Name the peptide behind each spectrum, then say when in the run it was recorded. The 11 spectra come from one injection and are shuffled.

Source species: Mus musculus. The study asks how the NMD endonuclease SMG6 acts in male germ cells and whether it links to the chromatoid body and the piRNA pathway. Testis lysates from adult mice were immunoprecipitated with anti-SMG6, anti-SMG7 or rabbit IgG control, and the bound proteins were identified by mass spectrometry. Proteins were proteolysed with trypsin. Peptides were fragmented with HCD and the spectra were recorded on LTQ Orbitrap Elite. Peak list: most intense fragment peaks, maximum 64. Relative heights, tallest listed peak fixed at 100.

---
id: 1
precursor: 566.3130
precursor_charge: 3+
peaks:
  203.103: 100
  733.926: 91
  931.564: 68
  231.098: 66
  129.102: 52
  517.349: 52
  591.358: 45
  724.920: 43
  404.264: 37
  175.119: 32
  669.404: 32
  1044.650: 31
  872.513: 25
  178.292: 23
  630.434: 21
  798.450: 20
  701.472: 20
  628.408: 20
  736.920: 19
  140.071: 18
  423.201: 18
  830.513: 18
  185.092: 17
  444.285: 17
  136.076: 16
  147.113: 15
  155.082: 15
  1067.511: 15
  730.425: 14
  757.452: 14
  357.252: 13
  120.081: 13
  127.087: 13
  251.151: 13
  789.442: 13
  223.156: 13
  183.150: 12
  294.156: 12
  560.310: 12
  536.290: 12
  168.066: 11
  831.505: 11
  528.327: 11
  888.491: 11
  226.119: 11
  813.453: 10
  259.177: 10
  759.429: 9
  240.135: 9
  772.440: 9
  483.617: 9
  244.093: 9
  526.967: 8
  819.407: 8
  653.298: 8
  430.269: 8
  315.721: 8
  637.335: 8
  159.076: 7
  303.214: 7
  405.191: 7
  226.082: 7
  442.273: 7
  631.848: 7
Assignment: TEEGVHITEALITKR
Confidence: firm
Matched peaks: 175.119 (y(1)), 203.103 (a(2)), 223.156 (internal HI-CO), 231.098 (b(2)), 251.151 (internal HI), 259.177 (y(4)++), 294.156 (internal GVH), 303.214 (y(2)), 315.721 (y(5)++), 404.264 (y(3)), 423.201 (internal EGVH), 517.349 (y(4)), 560.310 (precursor-H2O+++), 591.358 (y(10)++), 630.434 (y(5)), 653.298 (b(6)), 669.404 (y(12)++), 701.472 (y(6)), 724.920 (y(13)-H2O++), 733.926 (y(13)++), 789.442 (y(14)-H2O++), 798.450 (y(14)++), 830.513 (y(7)), 931.564 (y(8)), 1044.650 (y(9)), 1067.511 (b(10))
tR = 15.9 min

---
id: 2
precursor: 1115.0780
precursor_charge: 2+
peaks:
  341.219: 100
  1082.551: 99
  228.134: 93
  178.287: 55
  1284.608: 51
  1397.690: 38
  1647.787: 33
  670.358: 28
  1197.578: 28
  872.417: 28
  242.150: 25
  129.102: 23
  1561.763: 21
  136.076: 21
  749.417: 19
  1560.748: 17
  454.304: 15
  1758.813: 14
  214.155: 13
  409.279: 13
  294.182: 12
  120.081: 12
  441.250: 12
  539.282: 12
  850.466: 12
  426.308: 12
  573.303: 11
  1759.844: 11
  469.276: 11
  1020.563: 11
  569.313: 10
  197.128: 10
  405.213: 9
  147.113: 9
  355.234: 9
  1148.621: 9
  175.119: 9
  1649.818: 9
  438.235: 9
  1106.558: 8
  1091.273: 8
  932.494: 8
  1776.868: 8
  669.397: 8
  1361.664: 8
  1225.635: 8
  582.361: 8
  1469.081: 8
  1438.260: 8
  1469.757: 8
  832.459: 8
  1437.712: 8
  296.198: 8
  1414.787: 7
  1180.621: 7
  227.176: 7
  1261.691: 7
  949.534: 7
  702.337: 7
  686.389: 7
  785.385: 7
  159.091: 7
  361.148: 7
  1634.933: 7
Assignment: LNLLQSYLSDPISDTQFFK
Confidence: firm
Matched peaks: 120.081 (immonium F), 129.102 (y(1)-H2O), 136.076 (immonium Y), 147.113 (y(1)), 214.155 (internal LQ-CO), 227.176 (internal LL), 228.134 (b(2)), 242.150 (internal LQ), 294.182 (y(2)), 341.219 (b(3)), 355.234 (internal LLQ), 426.308 (a(4)), 441.250 (y(3)), 454.304 (b(4)), 469.276 (internal NLLQ), 569.313 (y(4)), 582.361 (b(5)), 669.397 (b(6)), 670.358 (y(5)), 785.385 (y(6)), 832.459 (b(7)), 872.417 (y(7)), 1082.551 (y(9)), 1106.558 (precursor-NH3++), 1197.578 (y(10)), 1284.608 (y(11)), 1397.690 (y(12)), 1560.748 (y(13)), 1561.763 (y(13) iso1), 1647.787 (y(14)), 1758.813 (y(15)-NH3)
tR = 35.1 min

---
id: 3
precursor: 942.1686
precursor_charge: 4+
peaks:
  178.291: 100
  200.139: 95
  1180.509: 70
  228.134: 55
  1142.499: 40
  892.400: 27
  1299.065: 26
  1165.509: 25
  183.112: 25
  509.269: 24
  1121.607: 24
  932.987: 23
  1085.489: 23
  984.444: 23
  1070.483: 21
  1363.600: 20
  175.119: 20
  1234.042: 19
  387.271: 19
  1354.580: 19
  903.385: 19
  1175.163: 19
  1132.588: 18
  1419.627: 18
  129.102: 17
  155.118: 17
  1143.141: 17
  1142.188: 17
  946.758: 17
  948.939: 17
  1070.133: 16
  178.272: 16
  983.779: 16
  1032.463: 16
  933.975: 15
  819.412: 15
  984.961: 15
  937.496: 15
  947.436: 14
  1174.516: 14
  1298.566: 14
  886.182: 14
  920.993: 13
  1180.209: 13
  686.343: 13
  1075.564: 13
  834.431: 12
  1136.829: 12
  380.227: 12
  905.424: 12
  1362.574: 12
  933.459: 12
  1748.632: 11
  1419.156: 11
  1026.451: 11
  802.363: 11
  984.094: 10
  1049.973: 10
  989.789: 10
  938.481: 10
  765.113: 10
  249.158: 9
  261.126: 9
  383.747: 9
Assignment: NLNSENEQLQEHC[Carbamidomethyl]AMAIYQC[Carbamidomethyl]AEDEETRDLVR
Confidence: firm
Matched peaks: 175.119 (y(1)), 200.139 (a(2)), 228.134 (b(2)), 380.227 (y(6)++), 387.271 (y(3)), 509.269 (y(8)++), 802.363 (y(13)-NH3++), 892.400 (y(14)++), 948.939 (y(15)++), 984.444 (y(16)++), 1049.973 (y(17)++), 1070.133 (y(26)+++), 1085.489 (y(18)++), 1165.509 (y(19)++), 1234.042 (y(20)++), 1298.566 (y(21)++), 1299.065 (y(21)++ iso1), 1362.574 (y(22)++), 1419.156 (y(23)++), 1419.627 (b(12)-NH3)
tR = 24.1 min

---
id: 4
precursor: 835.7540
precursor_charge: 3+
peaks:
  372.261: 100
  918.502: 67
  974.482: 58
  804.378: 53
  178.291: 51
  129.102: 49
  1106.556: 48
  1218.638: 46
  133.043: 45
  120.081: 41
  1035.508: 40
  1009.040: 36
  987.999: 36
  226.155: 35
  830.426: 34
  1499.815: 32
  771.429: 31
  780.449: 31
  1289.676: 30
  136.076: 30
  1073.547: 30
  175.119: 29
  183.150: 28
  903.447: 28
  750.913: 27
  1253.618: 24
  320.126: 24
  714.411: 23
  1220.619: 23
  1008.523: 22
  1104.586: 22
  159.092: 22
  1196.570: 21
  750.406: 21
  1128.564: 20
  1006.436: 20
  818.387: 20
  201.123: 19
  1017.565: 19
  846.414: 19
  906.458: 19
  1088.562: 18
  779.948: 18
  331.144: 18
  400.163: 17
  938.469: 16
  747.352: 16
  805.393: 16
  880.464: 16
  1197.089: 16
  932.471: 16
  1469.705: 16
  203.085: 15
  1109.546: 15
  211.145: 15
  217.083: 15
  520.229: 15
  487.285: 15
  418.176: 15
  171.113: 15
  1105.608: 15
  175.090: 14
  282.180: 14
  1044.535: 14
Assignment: IGC[Carbamidomethyl]SLSEVC[Carbamidomethyl]PLANSVFGNLDPKK
Confidence: firm
Matched peaks: 120.081 (immonium F), 129.102 (y(1)-H2O), 133.043 (immonium C(cam)), 171.113 (b(2)), 282.180 (internal PLA), 331.144 (b(3)), 372.261 (y(3)), 400.163 (b(4)-H2O), 418.176 (b(4)), 487.285 (y(4)), 714.411 (y(6)), 750.406 (y(14)++), 750.913 (y(14)++ iso1), 771.429 (y(7)), 830.426 (y(15)++), 846.414 (b(8)), 918.502 (y(8)), 987.999 (y(18)++), 1006.436 (b(9)), 1017.565 (y(9)), 1044.535 (y(19)++), 1104.586 (y(10)), 1196.570 (y(22)++), 1218.638 (y(11)), 1289.676 (y(12)), 1499.815 (y(14))
tR = 28.4 min

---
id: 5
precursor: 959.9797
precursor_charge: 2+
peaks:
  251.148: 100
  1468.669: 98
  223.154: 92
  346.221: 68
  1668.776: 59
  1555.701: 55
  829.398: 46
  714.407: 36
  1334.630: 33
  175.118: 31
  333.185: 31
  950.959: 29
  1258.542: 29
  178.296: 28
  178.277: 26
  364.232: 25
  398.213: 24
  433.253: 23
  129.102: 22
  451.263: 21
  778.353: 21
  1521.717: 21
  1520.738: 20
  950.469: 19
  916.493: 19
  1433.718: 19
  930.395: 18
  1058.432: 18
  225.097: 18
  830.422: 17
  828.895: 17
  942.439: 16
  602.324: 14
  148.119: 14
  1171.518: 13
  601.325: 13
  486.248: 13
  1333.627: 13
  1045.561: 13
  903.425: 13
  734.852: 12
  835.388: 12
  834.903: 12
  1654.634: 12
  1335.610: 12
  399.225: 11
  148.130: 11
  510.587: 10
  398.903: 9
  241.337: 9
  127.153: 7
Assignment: HLLSPLSIQHQC[Carbamidomethyl]GDSAR
Confidence: firm
Matched peaks: 175.118 (y(1)), 223.154 (a(2)), 251.148 (b(2)), 333.185 (y(3)), 346.221 (b(3)-H2O), 364.232 (b(3)), 433.253 (b(4)-H2O), 451.263 (b(4)), 734.852 (y(13)++), 778.353 (y(14)++), 828.895 (b(15)-NH3++), 834.903 (y(15)++), 950.959 (precursor-H2O++), 1058.432 (y(9)), 1171.518 (y(10)), 1258.542 (y(11)), 1468.669 (y(13)), 1555.701 (y(14)), 1668.776 (y(15))
Probably co-isolated: LFHSVC[Carbamidomethyl]ESKDLPETVR (2+, m/z 958.98): 398.213 (b(3)), 601.325 (y(5)), 714.407 (y(6)), 1333.627 (y(11))
tR = 13.7 min

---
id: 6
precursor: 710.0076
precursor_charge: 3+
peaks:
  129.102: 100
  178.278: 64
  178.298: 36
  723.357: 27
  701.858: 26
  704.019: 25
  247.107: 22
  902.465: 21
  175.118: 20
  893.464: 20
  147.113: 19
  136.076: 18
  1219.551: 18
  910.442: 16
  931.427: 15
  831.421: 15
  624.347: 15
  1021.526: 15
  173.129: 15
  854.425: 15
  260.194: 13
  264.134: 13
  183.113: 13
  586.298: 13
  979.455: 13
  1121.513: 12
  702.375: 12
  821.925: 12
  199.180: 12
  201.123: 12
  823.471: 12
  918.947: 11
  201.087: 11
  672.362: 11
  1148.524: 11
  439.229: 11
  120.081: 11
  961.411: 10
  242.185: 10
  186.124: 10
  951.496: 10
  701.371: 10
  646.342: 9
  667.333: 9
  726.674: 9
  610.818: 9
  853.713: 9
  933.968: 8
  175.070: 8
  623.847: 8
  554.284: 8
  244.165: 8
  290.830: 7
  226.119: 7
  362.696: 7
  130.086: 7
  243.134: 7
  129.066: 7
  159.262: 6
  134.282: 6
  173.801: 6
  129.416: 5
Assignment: QYESQDEVKQAVHFYTR
Confidence: firm
Matched peaks: 120.081 (immonium F), 136.076 (immonium Y), 175.118 (y(1)), 264.134 (a(2)), 439.229 (y(3)), 586.298 (y(4)), 723.357 (y(5)), 854.425 (y(14)++), 893.464 (y(7)), 910.442 (y(15)-NH3++), 918.947 (y(15)++), 1021.526 (y(8))
tR = 16.9 min

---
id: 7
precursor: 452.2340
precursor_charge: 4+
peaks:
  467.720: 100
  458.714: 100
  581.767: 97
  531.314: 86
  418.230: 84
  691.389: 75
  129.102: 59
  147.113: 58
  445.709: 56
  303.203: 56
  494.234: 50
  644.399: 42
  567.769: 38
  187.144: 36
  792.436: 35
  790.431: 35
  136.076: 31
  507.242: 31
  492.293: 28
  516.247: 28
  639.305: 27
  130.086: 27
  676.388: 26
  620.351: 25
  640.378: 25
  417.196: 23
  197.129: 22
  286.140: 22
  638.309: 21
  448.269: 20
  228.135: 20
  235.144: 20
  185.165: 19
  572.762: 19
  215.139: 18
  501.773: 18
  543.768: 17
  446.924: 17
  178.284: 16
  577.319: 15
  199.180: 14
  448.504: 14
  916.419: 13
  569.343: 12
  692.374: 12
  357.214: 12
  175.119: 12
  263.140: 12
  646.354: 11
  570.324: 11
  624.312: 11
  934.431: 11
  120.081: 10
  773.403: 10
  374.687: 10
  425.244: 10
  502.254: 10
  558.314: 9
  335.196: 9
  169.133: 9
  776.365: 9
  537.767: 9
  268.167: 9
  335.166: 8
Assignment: VMDRHHGTPMLLDGVK
Confidence: firm
Matched peaks: 129.102 (y(1)-H2O), 130.086 (y(1)-NH3), 147.113 (y(1)), 286.140 (internal LDG), 303.203 (y(3)), 417.196 (b(7)++), 418.230 (y(4)), 458.714 (b(8)-H2O++), 467.720 (b(8)++), 507.242 (b(9)-H2O++), 516.247 (b(9)++), 531.314 (y(5)), 572.762 (b(10)-H2O++), 581.767 (b(10)++), 638.309 (b(11)++), 639.305 (b(5)), 644.399 (y(6)), 776.365 (b(6)), 916.419 (b(8)-H2O), 934.431 (b(8))
tR = 12.3 min

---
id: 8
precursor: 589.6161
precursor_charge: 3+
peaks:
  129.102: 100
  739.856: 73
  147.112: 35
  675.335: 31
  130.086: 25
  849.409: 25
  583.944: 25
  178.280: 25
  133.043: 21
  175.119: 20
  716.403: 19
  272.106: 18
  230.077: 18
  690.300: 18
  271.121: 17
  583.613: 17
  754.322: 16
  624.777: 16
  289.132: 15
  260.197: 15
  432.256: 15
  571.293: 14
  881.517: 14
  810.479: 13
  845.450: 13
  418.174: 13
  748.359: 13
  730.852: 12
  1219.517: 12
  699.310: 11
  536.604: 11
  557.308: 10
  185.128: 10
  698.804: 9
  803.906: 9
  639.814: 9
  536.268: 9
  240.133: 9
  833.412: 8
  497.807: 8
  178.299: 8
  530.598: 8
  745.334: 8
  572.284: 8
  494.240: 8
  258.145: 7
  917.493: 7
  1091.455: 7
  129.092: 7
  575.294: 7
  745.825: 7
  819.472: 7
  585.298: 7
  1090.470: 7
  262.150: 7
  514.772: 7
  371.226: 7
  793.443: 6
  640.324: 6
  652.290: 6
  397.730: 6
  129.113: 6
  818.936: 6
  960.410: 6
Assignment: C[Carbamidomethyl]KEAENSRLC[Carbamidomethyl]MQIK
Confidence: firm
Matched peaks: 129.102 (y(1)-H2O), 129.113 (immonium R), 130.086 (y(1)-NH3), 133.043 (a(1)), 147.112 (y(1)), 240.133 (internal KE-H2O), 258.145 (internal KE), 260.197 (y(2)), 271.121 (b(2)-H2O), 272.106 (b(2)-NH3), 289.132 (b(2)), 371.226 (y(3)-NH3), 418.174 (b(3)), 536.268 (y(13)+++), 536.604 (y(13)+++ iso1), 575.294 (y(9)++), 583.613 (precursor-H2O+++), 583.944 (precursor-NH3+++), 624.777 (b(10)++), 639.814 (y(10)++), 675.335 (y(11)++), 690.300 (b(11)++), 730.852 (y(12)-H2O++), 739.856 (y(12)++), 754.322 (b(12)++), 803.906 (y(13)++)
tR = 10.2 min

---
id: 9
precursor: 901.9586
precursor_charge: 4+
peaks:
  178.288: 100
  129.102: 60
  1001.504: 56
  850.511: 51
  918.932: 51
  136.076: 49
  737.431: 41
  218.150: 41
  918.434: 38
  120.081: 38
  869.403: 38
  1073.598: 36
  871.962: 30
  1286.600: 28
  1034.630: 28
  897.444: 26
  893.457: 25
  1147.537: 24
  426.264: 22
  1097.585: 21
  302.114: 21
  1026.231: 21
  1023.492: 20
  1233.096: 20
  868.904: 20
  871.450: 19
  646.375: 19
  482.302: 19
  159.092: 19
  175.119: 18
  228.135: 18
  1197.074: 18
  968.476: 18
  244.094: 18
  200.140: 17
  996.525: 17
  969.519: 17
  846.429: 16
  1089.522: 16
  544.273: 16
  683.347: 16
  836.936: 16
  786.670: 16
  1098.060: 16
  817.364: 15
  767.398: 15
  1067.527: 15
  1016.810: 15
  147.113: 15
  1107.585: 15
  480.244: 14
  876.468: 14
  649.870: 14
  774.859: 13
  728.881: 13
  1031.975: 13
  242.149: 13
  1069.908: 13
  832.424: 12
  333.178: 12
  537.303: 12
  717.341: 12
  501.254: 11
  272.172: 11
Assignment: AAAKGPLAGILAYTEDQVVSTDFNGNPHSSIFDAK
Confidence: good
Matched peaks: 120.081 (immonium F), 129.102 (y(1)-H2O), 136.076 (immonium Y), 147.113 (y(1)), 200.140 (y(2)-H2O), 218.150 (y(2)), 228.135 (internal QV), 242.149 (internal LAG), 244.094 (internal DQ), 333.178 (y(3)), 480.244 (y(4)), 482.302 (b(11)++), 501.254 (y(9)++), 649.870 (b(14)++), 717.341 (y(13)++), 737.431 (b(9)), 767.398 (y(7)), 774.859 (y(14)++), 850.511 (b(10)), 868.904 (y(16)++), 869.403 (y(16)++ iso1), 876.468 (b(18)-H2O++), 897.444 (precursor-H2O++++), 918.434 (y(17)++), 918.932 (y(17)++ iso1), 969.519 (b(20)-H2O++), 1001.504 (y(9)), 1023.492 (y(19)-NH3++), 1031.975 (y(19)++), 1034.630 (b(12)), 1089.522 (y(20)++), 1286.600 (y(12))
tR = 31.3 min

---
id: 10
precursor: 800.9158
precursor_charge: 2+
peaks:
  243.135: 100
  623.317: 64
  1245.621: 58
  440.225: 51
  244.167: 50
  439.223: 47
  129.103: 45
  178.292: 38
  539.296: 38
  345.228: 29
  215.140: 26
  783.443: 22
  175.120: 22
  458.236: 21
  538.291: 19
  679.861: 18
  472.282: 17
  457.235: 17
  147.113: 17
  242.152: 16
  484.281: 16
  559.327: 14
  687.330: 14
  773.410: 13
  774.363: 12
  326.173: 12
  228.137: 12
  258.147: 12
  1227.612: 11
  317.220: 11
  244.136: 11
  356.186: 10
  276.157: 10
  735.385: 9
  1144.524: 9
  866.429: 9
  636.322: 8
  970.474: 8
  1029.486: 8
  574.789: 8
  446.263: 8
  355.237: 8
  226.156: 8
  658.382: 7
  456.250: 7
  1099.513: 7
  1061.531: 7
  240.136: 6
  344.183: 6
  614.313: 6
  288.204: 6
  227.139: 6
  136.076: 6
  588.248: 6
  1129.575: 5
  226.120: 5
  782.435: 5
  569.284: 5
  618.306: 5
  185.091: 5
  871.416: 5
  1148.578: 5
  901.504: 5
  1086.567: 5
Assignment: IEIPSC[Carbamidomethyl]KDVSPVEK
Confidence: firm
Matched peaks: 129.103 (y(1)-H2O), 147.113 (y(1)), 215.140 (a(2)), 243.135 (b(2)), 258.147 (y(2)-H2O), 276.157 (y(2)), 326.173 (internal PVE), 472.282 (y(4)), 574.789 (y(10)++), 588.248 (internal PSC[Carbamidomethyl]KD), 614.313 (y(11)-H2O++), 623.317 (y(11)++), 658.382 (y(6)), 679.861 (y(12)++), 735.385 (y(13)-H2O++), 773.410 (y(7)), 901.504 (y(8)), 1061.531 (y(9)), 1129.575 (b(10)), 1148.578 (y(10)), 1227.612 (y(11)-H2O), 1245.621 (y(11))
tR = 14.8 min

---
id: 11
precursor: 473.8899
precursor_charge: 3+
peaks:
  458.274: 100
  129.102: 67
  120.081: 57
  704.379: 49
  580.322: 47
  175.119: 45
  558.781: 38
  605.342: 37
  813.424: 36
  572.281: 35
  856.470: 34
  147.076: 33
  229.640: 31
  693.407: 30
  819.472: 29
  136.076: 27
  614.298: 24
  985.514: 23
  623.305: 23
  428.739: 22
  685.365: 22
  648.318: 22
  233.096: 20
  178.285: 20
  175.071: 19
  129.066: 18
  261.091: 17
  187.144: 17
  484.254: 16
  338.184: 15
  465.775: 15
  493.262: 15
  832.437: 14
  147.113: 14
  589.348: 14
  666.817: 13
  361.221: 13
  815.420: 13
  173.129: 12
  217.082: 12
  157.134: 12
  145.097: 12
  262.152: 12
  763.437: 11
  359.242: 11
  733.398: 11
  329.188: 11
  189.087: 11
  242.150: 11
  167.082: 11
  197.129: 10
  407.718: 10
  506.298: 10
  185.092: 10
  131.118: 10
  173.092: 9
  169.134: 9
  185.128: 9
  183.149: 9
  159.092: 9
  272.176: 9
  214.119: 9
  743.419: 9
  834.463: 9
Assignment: SSEMEYINKYR
Confidence: firm
Matched peaks: 136.076 (immonium Y), 147.076 (a(2)), 175.071 (b(2)), 175.119 (y(1)), 338.184 (y(2)), 428.739 (y(6)++), 484.254 (y(7)-H2O++), 493.262 (y(7)++), 558.781 (y(8)++), 580.322 (y(4)), 614.298 (y(9)-H2O++), 623.305 (y(9)++), 666.817 (y(10)++), 693.407 (y(5)), 856.470 (y(6)), 985.514 (y(7))
Probably co-isolated: SQRAELQFPVSR (3+, m/z 473.26): 262.152 (y(2)), 361.221 (y(3)), 458.274 (y(4)), 572.281 (b(5)), 605.342 (y(5)), 685.365 (b(6)), 733.398 (y(6)), 813.424 (b(7))
tR = 14.3 min